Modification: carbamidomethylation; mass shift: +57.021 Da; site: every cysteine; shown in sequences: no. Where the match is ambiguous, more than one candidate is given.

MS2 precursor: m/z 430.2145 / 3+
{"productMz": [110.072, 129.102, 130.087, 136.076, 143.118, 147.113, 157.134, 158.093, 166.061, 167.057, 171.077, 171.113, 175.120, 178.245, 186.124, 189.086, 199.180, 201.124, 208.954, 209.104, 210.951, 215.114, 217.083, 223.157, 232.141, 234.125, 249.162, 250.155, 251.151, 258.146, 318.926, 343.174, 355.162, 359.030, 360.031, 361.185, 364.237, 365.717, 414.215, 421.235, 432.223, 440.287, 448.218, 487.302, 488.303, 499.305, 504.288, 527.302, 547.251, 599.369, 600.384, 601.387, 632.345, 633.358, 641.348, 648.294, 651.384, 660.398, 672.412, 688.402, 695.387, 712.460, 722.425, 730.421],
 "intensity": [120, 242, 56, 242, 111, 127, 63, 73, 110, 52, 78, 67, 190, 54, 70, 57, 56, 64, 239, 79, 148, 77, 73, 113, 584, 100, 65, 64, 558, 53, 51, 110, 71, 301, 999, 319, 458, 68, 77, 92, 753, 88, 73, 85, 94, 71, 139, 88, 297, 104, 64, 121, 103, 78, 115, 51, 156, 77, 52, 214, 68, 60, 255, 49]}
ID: IHIYNTDAEGR - almost certain
Mods: none
Molecular formula: C55H85N17O19
Calculated monoisotopic mass: 1287.6208 Da
Precursor error: +0.7 ppm
Backbone bonds with an ion: 9 of 10
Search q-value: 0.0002
Source protein: Putative aminopeptidase W07G4.4 (lap-2, Q27245)
Location: 348-358
Measured neutral mass: 1287.622 Da
Order not shown by the fragments: I1-H2
Labelled peaks:
110.07 imm(H)
136.08 imm(Y)
158.09 y1-NH3
175.12 y1
189.09 internal-TD-CO
215.11 y2-NH3
217.08 internal-TD
223.16 a2
232.14 y2
251.15 b2
343.17 y3-H2O
361.19 y3
364.24 b3
414.22 y4-H2O
432.22 y4
499.31 a4
527.30 b4
547.25 y5
641.35 b5
648.29 y6

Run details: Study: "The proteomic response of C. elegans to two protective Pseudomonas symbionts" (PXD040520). Organism of origin: Caenorhabditis elegans. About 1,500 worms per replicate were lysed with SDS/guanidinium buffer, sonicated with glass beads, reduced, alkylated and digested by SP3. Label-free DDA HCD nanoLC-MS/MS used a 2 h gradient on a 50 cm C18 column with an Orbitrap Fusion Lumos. Sample details: material: whole body; genotype: wild type; treatment: Pseudomonas lurida MYb11; time: 12 h post L4 (young adult); medium: peptone-free medium plates. Enzymatic digestion was performed using trypsin. Recorded with HCD fragmentation (instrument: Orbitrap Fusion Lumos).